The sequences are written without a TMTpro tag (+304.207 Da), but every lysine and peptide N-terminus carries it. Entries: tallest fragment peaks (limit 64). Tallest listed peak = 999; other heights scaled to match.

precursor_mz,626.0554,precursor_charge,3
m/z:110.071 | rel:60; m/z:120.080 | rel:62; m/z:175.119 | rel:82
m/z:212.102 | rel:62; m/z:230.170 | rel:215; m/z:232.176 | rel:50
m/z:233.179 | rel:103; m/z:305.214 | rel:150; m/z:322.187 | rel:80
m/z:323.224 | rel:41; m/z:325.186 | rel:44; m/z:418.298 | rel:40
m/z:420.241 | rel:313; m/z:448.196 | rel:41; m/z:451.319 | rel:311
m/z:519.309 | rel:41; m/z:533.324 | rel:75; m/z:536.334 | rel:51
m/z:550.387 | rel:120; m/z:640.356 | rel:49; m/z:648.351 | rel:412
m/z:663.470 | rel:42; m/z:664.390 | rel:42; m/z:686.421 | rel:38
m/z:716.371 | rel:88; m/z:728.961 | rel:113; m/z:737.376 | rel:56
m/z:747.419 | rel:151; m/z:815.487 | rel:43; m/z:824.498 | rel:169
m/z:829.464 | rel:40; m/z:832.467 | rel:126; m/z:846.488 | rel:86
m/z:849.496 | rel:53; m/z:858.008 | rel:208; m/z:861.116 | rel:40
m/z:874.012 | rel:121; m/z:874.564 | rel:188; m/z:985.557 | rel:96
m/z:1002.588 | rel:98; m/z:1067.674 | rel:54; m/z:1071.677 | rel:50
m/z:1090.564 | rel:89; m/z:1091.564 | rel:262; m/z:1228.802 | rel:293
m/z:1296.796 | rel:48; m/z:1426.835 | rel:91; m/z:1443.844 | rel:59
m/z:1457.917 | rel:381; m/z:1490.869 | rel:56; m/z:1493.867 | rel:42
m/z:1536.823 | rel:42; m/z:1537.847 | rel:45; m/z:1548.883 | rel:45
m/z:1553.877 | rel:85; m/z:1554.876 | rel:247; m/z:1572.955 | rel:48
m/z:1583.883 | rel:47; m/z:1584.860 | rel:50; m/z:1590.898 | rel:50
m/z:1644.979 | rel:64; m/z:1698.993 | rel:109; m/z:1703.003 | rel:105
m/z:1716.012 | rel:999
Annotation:
ion	m/z
y1	451.319
y2	550.387
y3	663.470
y5	874.564
y8	1228.802
y10++	728.961
b1	420.241
b2	533.324
b3	648.351
b4	747.419
b5	846.488
b6	1002.588
b6-NH3	985.557
internal-PNI	325.186
whole tag	305.214
Matches:
1. DIDVVRPNIVK [99%]
Elemental formula: C72[13C]14H148N18[15N]4O23
Cleavages seen: 9 of 10
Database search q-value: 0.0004
Source protein: Small ribosomal subunit protein bS6m (Mrps6, P58064)
Location: 85-95
Measured neutral mass: 1875.144 Da
Order not shown by the fragments: P7-N8

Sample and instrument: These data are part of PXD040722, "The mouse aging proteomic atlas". The material is from Mus musculus. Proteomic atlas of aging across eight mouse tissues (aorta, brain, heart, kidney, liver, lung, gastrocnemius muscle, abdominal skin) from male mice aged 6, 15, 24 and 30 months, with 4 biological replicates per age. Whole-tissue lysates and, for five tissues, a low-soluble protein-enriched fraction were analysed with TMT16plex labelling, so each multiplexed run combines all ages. Proteolytic enzyme: trypsin. MS/MS acquired on Orbitrap Fusion Lumos.